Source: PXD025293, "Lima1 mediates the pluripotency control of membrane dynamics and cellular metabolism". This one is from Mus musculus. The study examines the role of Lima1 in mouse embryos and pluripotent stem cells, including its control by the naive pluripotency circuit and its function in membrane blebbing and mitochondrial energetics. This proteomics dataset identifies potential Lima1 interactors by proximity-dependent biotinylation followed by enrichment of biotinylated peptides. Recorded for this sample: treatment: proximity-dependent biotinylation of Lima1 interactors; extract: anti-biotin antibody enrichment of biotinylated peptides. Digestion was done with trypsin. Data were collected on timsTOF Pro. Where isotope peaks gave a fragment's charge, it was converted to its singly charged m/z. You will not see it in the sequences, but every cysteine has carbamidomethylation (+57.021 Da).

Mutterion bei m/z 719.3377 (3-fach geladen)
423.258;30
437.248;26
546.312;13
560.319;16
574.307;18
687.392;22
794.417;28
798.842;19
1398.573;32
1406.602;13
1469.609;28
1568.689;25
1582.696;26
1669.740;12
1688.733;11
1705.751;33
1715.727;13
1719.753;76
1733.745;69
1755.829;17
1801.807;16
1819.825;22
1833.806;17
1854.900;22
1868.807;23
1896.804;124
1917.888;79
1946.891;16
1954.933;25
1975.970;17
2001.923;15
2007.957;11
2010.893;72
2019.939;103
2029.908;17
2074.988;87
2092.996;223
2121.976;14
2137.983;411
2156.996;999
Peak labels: 1896.804 is b15 | 1917.888 is y15 | 1719.753 is y13 | 1733.745 is b14 | 1705.751 is a14 | 1398.573 is y10 | 423.258 is y3 | 1469.609 is y11 | 794.417 is y6 | 437.248 is b4 | 1582.696 is y12 | 1954.933 is y16-CH4SO | 1868.807 is a15 | 687.392 is b6 | 798.842 is b13^2 | 574.307 is b5 | 1801.807 is y14-NH3 | 560.319 is y4 | 2001.923 is y16-NH3 | 546.312 is a5 | 1715.727 is b14-H2O | 1669.740 is b14-CH4SO
Candidate sequences:
- HTVVHLACM[Oxidation]CHSFHYIK: 99%
Formula: C95H142N28O24S3
Theoretical neutral mass: 2154.9914 Da
Precursor error: -0.1 ppm
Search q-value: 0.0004
Organism: Mus musculus
Precursor neutral mass: 2154.991 Da